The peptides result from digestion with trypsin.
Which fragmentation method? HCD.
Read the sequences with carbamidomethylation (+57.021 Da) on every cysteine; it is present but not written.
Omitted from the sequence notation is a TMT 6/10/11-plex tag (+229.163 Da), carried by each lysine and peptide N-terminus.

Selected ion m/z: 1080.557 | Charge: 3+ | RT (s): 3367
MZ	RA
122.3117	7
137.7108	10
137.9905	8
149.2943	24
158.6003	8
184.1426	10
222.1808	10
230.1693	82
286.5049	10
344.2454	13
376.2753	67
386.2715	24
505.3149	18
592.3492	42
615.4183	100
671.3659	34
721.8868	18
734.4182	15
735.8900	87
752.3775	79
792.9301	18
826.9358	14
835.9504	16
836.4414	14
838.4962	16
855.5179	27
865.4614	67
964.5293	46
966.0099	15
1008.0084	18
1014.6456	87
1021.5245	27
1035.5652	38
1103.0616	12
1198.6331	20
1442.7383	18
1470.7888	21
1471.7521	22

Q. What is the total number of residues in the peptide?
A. Its length is 25 residues.

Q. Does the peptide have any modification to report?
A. No, none.

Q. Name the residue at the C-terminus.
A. Residue: lysine (K).

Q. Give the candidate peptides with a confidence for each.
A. RPVSVSPSSSQEISENQYAVICSEK
Probability correct: 0.99

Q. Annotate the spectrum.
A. 376.28: y1+ +K | 505.31: y2+ +E | 592.35: y3+ +S | 752.38: y4+ +C | 865.46: y5+ +I | 964.53: y6+ +V | 1035.57: y7+ +A | 1198.63: y8+ +Y | 386.27: b1+ +R | 855.52: b6+ | 671.37: b11++ | 1470.79: b12+ +E | 735.89: b12++ | 835.95: b14++ +IS | 1021.52: b17++ +ENQ | 1103.06: b18++ +Y | 838.50: b6-NH3+ | 826.94: b14-H2O++ | 230.17: cleaved tag

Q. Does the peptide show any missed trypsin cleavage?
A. Missed sites: 0.

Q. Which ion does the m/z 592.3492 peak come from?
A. The peak at m/z 592.3492 is the ion y3+, which here means the last 3 residues (SEK), charge 1+.

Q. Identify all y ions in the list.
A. y1, y2, y3, y4, y5, y6, y7 and y8.